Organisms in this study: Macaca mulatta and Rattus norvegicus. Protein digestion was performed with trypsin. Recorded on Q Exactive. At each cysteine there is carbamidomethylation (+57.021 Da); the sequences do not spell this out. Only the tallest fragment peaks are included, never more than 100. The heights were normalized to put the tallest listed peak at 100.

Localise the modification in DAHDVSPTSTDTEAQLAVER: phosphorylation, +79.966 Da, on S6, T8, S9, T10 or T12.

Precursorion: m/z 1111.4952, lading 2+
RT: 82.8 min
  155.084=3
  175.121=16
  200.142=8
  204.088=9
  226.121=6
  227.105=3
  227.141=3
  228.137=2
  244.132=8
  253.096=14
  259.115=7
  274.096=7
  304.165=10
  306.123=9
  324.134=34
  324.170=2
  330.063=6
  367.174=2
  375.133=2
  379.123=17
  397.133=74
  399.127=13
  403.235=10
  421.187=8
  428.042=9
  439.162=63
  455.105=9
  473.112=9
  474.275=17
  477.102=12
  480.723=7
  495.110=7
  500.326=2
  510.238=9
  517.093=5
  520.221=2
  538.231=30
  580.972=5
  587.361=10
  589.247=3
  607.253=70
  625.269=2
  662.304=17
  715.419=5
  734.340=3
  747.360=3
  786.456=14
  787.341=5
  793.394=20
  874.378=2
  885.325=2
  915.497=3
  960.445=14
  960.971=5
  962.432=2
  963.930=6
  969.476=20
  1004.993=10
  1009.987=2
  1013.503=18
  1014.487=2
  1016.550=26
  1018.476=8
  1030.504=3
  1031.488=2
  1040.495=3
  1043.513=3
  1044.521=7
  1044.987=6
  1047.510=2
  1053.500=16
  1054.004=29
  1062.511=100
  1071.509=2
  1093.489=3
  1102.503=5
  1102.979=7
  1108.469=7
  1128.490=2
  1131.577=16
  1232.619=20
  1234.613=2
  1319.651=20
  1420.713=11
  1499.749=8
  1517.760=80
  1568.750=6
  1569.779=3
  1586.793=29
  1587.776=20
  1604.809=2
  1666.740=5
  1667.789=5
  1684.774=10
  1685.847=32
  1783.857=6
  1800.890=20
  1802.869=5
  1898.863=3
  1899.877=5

site: S6 | peptide: DAHDVS[Phospho]PTSTDTEAQLAVER. Looking at y13 at 1420.713 and y14 at 1517.760, the match is with S6, not with T8. The signal assigned to y12 at 1319.651, y13 at 1420.713 and y14 at 1517.760 is compatible with S6 and not with S9. S6 fits y11 at 1232.619, y12 at 1319.651 and y14 at 1517.760; the alternative, T10, fails to.

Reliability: 90%
Annotated peaks: precursor-98^2 at 1062.51, y14 at 1517.76, b6-98 at 607.25, b4 at 439.16, b3 at 324.13, y16-98 at 1685.85, b5 at 538.23, y15-98 at 1586.79, y9 at 1016.55, y18-98^2 at 969.48, y17-98 at 1800.89, y12 at 1319.65, y11 at 1232.62, y4 at 474.28, y10 at 1131.58, y1 at 175.12, internal HD at 253.10, y7 at 786.46, y13 at 1420.71, y15 at 1684.77, y3 at 403.24, y2 at 304.17, y19-98^2 at 1004.99, y5 at 587.36, b3-18 at 306.12, a5 at 510.24, y14-18 at 1499.75, precursor-17^2 at 1102.98, b11-98 at 1108.47, y19-18^2 at 1044.99, y6 at 715.42, y17 iso1 at 1899.88, precursor-18^2 at 1102.50, y15-18 at 1666.74, y17 at 1898.86, y8 at 915.50, b5-18 at 520.22, b8-18 at 885.33